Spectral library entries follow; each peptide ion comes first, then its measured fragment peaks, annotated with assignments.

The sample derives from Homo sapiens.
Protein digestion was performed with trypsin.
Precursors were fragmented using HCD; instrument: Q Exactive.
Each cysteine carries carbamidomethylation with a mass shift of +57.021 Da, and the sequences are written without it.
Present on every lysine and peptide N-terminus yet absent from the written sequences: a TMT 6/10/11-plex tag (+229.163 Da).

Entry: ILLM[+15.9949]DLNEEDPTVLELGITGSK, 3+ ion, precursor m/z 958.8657
171.113: 12.7 internal LG
175.119: 2.4
181.097: 43.4 internal PT-H2O
183.113: 2.1 internal TV-H2O
185.165: 5.8 internal VL-CO
195.077: 2.3
199.108: 17.8 internal PT
201.124: 5.1 internal TV
213.160: 4.9 internal VL
215.140: 8.0 internal IT
216.098: 2.4 internal NE-CO
225.123: 2.0 internal LE-H2O
226.082: 2.8 internal NE-H2O
229.118: 2.5 internal DL
230.170: 47.8 tag ion
241.082: 5.6
243.134: 11.3 internal LE
244.093: 8.3 internal NE
248.181: 2.5
252.171: 6.7
263.070: 2.0 internal M[+15.9949]D
270.181: 5.1
272.160: 4.5 internal GIT
280.165: 16.4 internal PTV-H2O
296.124: 24.8 internal DPT-H2O
298.177: 11.9 internal PTV
314.135: 7.6 internal DPT
315.259: 5.4 a1
343.255: 19.9 b1
356.109: 8.8
358.732: 2.5 y5-H2O++
373.135: 2.1 internal NEE
376.276: 47.6 y1
383.266: 2.5
395.193: 6.4
411.261: 2.2 internal PTVL
416.246: 5.8
425.168: 2.8
456.339: 30.1 b2
463.308: 35.6 y2
470.152: 4.1
472.789: 4.5
477.325: 2.0
488.162: 9.4 internal NEED
520.330: 100.0 y3
522.293: 2.2
529.811: 2.3
540.303: 8.3 internal PTVLE
569.423: 29.5 b3
594.332: 25.0
594.380: 2.0
603.368: 2.6 y4-H2O
620.376: 2.2
621.378: 95.2 y4
650.343: 4.2
652.459: 4.6 b4-CH4SO
698.849: 2.4
707.854: 8.8
716.458: 24.7 b4
734.462: 31.5 y5
767.487: 23.8 b5-CH4SO
769.470: 2.2
773.470: 4.7 y6-H2O
790.478: 2.6
791.483: 80.8 y6
797.404: 4.7
806.408: 2.2
831.486: 43.6 b5
847.446: 2.6
856.447: 2.1
880.571: 5.6 b6-CH4SO
904.567: 23.9 y7
916.570: 2.2 a6
944.570: 44.7 b6
962.478: 5.9
969.549: 2.1
994.616: 6.8 b7-CH4SO
1033.611: 14.5 y8
1058.612: 20.5 b7
1097.093: 2.5
1123.654: 5.3 b8-CH4SO
1129.687: 2.2
1146.698: 13.2 y9
1187.654: 18.8 b8
1252.694: 11.1 b9-CH4SO
1280.720: 6.2
1299.660: 4.0
1316.695: 31.2 b9
1350.717: 4.8
1367.727: 30.7 b10-CH4SO
1413.713: 7.3 b10-H2O
1414.711: 7.9 b10-NH3
1430.729: 2.1
1431.725: 70.0 b10
1443.859: 2.3 y12
1611.813: 4.1 b12-H2O
1629.824: 4.2 b12
2116.996: 2.1
2714.479: 2.1
2863.262: 6.9
Confidence: 99%

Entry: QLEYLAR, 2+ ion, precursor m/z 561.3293
120.081: 13.5
133.043: 1.2
136.076: 27.5 Imm-Y
155.092: 1.1
158.092: 7.3 y1-NH3
159.076: 1.6
171.113: 1.0
173.149: 2.6
175.119: 25.7 y1
175.156: 1.5
176.159: 1.7
186.153: 1.5
188.160: 4.7
197.128: 1.3
217.082: 1.0
229.129: 4.7 y2-NH3
230.170: 58.4 tag ion
240.098: 1.2
243.134: 2.3
243.665: 1.1
244.157: 1.3
246.156: 1.5 y2
247.196: 1.2
248.180: 100.0
248.194: 1.7
289.207: 6.9
294.143: 1.0
298.097: 1.2
315.218: 1.4
317.203: 1.5
330.234: 6.5 a1
334.140: 1.1
342.212: 1.2 y3-NH3
358.229: 10.1 b1
376.275: 38.5
382.424: 1.5
395.203: 1.2
395.698: 2.1
404.234: 9.1
417.606: 1.1
443.316: 1.7 a2
449.746: 2.5
453.710: 1.2
458.899: 1.1
459.230: 1.2
471.313: 8.0 b2
487.307: 1.7
491.303: 9.1
495.935: 1.4
504.334: 7.7
505.316: 2.3
522.302: 11.2 y4
523.342: 1.3
524.148: 1.2
539.300: 8.9
567.297: 23.7
572.361: 1.9 a3
600.355: 32.8 b3
627.369: 1.4
633.377: 4.8
651.336: 10.0
654.862: 2.1
655.365: 6.5
669.362: 6.0
690.396: 8.3
702.365: 6.2
711.907: 4.3
730.360: 19.4
735.422: 2.3 a4
744.349: 1.5
763.420: 25.7 b4
813.399: 2.1
848.501: 1.5
876.502: 7.2 b5
877.395: 4.4
892.479: 1.7
947.531: 1.7 b6
961.500: 2.0
963.523: 8.2
964.522: 11.7
965.526: 21.0
967.532: 14.7
1064.546: 1.8
1091.553: 2.5
Confidence: 99%

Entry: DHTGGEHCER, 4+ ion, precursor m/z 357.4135
123.825: 1.4
133.043: 6.2 Imm-C(cam)
141.406: 1.8
155.093: 3.2
155.854: 1.9
158.092: 4.8 y1-NH3
159.076: 3.6 internal TG
173.150: 2.5
175.119: 34.1 y1
176.082: 1.8
187.072: 2.4 internal GE
188.776: 1.7
198.087: 2.0 internal TGG-H2O
213.185: 5.9
216.098: 2.4 internal TGG
218.629: 20.8
221.103: 9.8 internal HT-H2O
227.135: 6.1
227.634: 100.0
230.170: 9.8 tag ion
232.626: 5.2 b2-H2O++
235.649: 12.5
239.114: 2.6 internal HT
239.162: 6.0
241.631: 16.0 b2++
247.197: 2.5
249.099: 2.6
250.188: 4.3
260.148: 2.7
269.124: 2.4
269.153: 9.4
270.309: 2.7
271.168: 4.2
273.212: 12.9
278.159: 2.6
283.150: 6.0 b3-H2O++
283.610: 2.3
285.009: 5.6
286.151: 3.8 y2-H2O
287.006: 30.7
287.135: 2.6 y2-NH3
290.081: 4.3 internal CE
292.506: 2.4
297.664: 10.7
298.653: 2.6
300.482: 11.3
301.129: 22.4 y4++
302.656: 5.6
304.161: 23.2 y2
305.016: 3.2
306.485: 13.8
311.661: 19.4 b4-H2O++
314.505: 4.0
327.160: 2.5
329.193: 9.6
331.165: 3.6
340.172: 5.6 b5-H2O++
344.213: 5.8
345.197: 70.2 b1
348.906: 2.5
349.177: 10.4 b5++
353.157: 3.1 precursor-NH3++++
359.028: 3.7
376.642: 4.7
390.695: 12.5
394.159: 3.1 y6++
395.688: 6.0
404.693: 4.4 b6-H2O++
406.501: 2.6
422.671: 14.1 y7++
444.218: 4.0
447.164: 9.0 y3-NH3
454.261: 10.1 a2
464.192: 78.4 y3
464.244: 4.9 b2-H2O
480.167: 2.6
482.256: 18.3 b2
601.251: 20.9 y4
633.843: 2.7
679.334: 3.8 b5-H2O
680.622: 2.7
730.293: 4.9 y5
808.653: 2.8
836.037: 2.9
844.335: 4.1 y7
1186.804: 3.6
1415.598: 3.1
1450.588: 2.9
Confidence: 99%